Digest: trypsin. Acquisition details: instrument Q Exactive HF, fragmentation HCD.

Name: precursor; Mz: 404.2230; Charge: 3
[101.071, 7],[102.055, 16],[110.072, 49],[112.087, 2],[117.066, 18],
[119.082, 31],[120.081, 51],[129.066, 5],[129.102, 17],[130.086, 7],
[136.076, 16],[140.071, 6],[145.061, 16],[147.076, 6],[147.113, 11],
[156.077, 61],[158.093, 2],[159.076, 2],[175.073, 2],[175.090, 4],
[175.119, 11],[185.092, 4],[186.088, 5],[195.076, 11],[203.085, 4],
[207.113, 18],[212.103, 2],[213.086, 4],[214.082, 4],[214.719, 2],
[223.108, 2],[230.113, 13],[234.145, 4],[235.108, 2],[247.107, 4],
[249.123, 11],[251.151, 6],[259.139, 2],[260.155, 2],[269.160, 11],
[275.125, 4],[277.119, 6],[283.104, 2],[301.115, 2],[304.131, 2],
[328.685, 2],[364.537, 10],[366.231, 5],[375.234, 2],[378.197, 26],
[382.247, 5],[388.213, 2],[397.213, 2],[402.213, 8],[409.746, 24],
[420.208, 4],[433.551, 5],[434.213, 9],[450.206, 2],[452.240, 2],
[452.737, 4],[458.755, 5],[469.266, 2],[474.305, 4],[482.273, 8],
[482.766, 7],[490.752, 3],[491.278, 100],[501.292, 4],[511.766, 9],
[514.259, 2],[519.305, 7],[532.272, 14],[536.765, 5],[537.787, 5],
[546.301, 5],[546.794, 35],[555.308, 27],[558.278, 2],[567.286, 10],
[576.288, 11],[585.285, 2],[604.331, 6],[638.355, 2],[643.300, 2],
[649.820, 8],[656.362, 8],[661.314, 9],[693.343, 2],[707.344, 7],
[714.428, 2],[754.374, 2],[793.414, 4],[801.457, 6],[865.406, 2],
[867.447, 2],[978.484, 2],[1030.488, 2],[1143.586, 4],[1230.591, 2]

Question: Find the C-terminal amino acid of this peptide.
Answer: It is arginine (R).

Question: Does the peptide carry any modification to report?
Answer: No.

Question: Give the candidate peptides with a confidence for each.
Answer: TQYSTRVVTR
Posterior probability: 99%

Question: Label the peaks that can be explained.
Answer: 101.07 [immonium Q] | 112.09 [immonium R-NH3] | 136.08 [immonium Y] | 158.09 [y1-NH3] | 175.12 [y1] | 212.10 [b2-H2O] | 213.09 [b2-NH3] | 230.11 [b2] | 259.14 [y2-NH3] | 366.23 [y6^2] | 375.23 [y3] | 409.75 [y7^2] | 474.31 [y4] | 482.27 [y8-H2O^2] | 482.77 [y8-NH3^2] | 491.28 [y8^2] | 546.30 [y9-H2O^2] | 546.79 [y9-NH3^2] | 555.31 [y9^2] | 714.43 [y6-NH3] | 801.46 [y7-NH3]